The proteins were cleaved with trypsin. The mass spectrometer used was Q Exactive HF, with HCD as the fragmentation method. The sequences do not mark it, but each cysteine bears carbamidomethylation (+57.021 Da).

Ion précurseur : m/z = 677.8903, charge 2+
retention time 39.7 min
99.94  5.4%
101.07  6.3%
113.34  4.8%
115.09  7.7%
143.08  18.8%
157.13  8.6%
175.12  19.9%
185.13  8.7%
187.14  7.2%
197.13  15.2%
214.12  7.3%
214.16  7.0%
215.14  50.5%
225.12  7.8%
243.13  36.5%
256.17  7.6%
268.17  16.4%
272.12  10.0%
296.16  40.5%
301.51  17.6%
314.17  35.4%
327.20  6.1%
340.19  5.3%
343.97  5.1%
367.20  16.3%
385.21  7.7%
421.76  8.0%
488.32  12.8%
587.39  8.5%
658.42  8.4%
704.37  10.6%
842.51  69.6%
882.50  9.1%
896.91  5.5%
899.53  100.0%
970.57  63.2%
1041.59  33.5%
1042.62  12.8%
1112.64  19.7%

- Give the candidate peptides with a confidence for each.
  {"ELAAAGPSAVVITR": 0.99}

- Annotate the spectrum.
  y1 175.12, y4 488.32, y5 587.39, y6 658.42, y8 842.51, y8++ 421.76, y9 899.53, y10 970.57, y11 1041.59, y12 1112.64, b2 243.13, b3 314.17, b4 385.21, y9-NH3 882.50, b2-H2O 225.12, b3-H2O 296.16, b4-H2O 367.20, a2 215.14, internal AA-CO 115.09, internal AA 143.08, internal LA-CO 157.13, internal LA 185.13, internal AAA 214.12, internal LAA 256.17

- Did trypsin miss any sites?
  None present.